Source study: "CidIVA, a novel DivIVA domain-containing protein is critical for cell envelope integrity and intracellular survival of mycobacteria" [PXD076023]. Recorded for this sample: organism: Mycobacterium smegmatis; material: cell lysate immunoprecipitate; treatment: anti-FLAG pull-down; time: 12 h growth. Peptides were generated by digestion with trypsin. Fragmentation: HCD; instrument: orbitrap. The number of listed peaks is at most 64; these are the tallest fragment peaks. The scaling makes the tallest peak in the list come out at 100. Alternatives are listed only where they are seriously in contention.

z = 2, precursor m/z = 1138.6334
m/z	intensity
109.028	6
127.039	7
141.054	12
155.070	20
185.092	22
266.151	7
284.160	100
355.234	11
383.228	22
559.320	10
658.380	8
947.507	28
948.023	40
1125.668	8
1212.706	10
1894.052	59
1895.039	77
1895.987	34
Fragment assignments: 559.320: y5, 658.380: y6, 1894.052: y19, 947.507: y19^2, 185.092: b2, 284.160: b3, 383.228: b4, 266.151: b3-H2O, 355.234: a4
Candidate peptides:
  SPVVPGANDNLSAVALLVALAER (60%)
  something unlisted (40%)
Measured neutral mass: 2275.252 Da